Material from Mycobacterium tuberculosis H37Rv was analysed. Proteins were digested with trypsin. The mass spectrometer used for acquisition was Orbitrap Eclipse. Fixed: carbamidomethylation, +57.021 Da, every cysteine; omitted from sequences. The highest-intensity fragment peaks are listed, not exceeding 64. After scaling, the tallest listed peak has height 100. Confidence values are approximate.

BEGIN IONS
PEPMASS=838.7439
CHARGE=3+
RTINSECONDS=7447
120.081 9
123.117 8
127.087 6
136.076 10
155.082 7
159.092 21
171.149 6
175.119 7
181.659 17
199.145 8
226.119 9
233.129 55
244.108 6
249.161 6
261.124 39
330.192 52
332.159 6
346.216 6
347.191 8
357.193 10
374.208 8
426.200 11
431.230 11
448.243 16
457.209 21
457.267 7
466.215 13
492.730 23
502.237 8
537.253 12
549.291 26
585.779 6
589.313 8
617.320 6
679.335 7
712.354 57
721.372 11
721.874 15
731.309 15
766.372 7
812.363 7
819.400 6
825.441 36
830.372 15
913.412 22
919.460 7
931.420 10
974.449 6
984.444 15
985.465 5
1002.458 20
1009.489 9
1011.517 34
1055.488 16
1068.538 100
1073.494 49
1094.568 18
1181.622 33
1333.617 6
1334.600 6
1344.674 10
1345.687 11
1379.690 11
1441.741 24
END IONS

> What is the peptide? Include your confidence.
GPAAESM[Oxidation]AVTAAPYIGWLYTTAEK
Confidence in the match: 99%

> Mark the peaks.
  127.09 a2
  136.08 immonium Y
  155.08 b2
  159.09 immonium W
  226.12 b3
  233.13 internal PY-CO
  244.11 internal GW
  261.12 internal PY
  332.16 internal APY
  347.19 y3
  357.19 internal IGW
  374.21 internal PYI
  426.20 b5
  431.23 internal PYIG
  448.24 y4
  549.29 y5
  712.35 y6
  721.37 y12++
  721.87 y12++ M+1
  731.31 b8
  766.37 b9-CH4SO
  812.36 b9-H2O
  825.44 y7
  830.37 b9
  913.41 b10-H2O
  931.42 b10
  984.44 b11-H2O
  1002.46 b11
  1011.52 y8
  1055.49 b12-H2O
  1068.54 y9
  1073.49 b12
  1181.62 y10
  1333.62 b14
  1344.67 y11
  1345.69 y11 M+1
  1441.74 y12

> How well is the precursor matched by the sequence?
The expected m/z is 838.7456, making the error -2.0 ppm.

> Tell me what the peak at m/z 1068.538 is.
That peak, m/z 1068.538, is y9: the last 9 residues (GWLYTTAEK), charge 1+.

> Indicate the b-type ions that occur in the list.
b2, b3, b5, b8, b9, b10, b11, b12 and b14.

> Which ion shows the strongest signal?
The identity of the m/z 1068.538 peak is y9: the last 9 residues (GWLYTTAEK), charge 1+.